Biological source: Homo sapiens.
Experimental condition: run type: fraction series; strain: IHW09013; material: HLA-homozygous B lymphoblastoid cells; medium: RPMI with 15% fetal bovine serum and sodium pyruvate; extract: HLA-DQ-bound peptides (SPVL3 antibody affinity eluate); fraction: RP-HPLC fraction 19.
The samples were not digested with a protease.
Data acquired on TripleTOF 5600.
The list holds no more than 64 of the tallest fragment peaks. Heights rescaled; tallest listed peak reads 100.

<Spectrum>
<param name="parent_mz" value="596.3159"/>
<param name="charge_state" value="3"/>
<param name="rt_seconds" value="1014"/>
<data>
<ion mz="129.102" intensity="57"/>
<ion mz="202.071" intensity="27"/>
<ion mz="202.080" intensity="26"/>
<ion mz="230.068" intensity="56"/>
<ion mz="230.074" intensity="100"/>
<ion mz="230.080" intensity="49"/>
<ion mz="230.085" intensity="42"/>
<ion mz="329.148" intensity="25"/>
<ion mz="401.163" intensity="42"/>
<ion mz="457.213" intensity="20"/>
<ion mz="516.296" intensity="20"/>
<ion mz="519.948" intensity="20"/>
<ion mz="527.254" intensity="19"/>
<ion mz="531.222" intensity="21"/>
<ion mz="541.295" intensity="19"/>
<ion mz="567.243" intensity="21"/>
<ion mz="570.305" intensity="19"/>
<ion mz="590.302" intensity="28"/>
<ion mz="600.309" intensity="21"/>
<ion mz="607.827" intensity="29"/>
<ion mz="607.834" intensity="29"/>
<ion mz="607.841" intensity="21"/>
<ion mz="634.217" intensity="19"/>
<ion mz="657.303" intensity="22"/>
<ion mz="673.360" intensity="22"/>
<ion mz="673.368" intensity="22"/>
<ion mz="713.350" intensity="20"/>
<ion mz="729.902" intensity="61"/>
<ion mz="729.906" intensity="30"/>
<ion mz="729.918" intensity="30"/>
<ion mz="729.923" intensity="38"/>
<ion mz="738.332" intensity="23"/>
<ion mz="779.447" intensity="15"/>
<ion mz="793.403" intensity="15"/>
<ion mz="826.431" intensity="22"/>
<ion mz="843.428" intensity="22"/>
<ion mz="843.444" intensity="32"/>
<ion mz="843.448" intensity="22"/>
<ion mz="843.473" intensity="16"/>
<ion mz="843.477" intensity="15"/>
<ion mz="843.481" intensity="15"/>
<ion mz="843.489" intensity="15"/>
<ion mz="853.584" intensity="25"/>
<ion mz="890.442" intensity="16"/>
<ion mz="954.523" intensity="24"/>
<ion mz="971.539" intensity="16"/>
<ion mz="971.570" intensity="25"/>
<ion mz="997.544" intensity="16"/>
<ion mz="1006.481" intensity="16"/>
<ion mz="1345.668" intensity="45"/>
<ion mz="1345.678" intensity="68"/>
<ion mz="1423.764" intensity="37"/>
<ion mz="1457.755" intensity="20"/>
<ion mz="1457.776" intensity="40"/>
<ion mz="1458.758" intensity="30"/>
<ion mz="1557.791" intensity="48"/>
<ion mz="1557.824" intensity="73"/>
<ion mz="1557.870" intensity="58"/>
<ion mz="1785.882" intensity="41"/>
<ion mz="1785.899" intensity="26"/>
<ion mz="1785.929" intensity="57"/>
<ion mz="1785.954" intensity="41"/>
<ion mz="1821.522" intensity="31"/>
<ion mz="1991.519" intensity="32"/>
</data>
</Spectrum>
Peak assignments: 516.30 = y5, 843.44 = y8 +NNV, 971.54 = y9 +K, 607.83 = y12²⁺ +SGV, 1345.68 = y13 +M, 673.36 = y13²⁺, 1458.76 = y14 +L, 729.90 = y14²⁺, 1557.87 = y15 +V, 779.45 = y15²⁺, 230.08 = b2 +DN, 329.15 = b3 +V, 826.43 = y8-NH3, 954.52 = y9-NH3, 202.08 = a2, 590.30 = precursor-H2O³⁺
Potential peptides: {"DNVLMSGVKNNVGRGIN": 0.90}
Mods: none
Chemical formula: C73H127N25O25S
Theoretical neutral mass: 1785.9156 Da
Precursor error: +5.8 ppm
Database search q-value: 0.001
Protein: Protein FAM3C (FAM3C, Q92520)
Location: 89-105
Organism: Homo sapiens
Neutral mass: 1785.926 Da